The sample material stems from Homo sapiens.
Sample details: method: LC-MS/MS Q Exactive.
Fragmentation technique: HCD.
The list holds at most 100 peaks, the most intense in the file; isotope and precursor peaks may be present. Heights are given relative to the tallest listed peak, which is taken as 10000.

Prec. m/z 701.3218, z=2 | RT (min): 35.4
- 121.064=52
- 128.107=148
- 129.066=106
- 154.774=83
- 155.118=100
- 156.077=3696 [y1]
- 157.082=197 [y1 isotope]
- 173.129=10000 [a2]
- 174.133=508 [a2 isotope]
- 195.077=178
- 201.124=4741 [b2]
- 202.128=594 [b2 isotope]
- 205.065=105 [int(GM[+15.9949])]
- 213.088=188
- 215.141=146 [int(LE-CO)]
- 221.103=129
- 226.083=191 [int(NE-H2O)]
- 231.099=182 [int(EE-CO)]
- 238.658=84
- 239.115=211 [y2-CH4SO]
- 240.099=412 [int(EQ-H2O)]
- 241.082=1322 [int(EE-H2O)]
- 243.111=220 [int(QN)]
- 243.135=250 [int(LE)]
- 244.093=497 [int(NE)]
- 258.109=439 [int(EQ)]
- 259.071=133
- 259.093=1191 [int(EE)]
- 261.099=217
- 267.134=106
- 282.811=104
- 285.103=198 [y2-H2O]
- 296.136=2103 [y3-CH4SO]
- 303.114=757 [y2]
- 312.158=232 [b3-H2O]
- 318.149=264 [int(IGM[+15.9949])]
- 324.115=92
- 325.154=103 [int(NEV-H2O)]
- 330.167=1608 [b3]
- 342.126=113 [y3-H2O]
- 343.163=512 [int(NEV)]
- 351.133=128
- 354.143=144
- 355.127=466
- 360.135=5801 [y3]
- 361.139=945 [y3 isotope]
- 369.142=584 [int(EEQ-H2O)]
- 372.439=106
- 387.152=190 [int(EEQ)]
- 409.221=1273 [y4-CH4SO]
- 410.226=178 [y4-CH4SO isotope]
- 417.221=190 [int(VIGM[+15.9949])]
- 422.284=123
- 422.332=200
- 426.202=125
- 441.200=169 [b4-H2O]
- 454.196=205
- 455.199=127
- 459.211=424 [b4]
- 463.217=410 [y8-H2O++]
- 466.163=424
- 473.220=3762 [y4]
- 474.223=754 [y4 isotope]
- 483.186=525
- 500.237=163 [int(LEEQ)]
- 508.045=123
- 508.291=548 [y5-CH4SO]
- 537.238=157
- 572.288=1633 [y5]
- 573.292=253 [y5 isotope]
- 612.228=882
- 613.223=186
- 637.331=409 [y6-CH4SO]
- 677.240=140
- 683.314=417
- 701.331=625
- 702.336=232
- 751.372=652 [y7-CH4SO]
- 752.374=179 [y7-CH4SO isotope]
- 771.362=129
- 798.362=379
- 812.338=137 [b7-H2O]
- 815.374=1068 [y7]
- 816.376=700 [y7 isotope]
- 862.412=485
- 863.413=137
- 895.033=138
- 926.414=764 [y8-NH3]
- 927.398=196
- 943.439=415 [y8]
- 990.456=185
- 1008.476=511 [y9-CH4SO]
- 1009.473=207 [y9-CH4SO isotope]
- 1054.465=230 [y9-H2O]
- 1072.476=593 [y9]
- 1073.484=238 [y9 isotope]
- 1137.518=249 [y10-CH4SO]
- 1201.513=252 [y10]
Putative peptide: SLEEQNEVIGM[+15.9949]H
Reliability: 99%
Mods: oxidation on M11; Theoretical neutral mass: 1400.6242 Da; Error: +3.5 ppm; Matched intensity: 86%; Cleavages seen: 9 of 11; From protein: Protein adenylyltransferase FICD (FICD, Q9BVA6)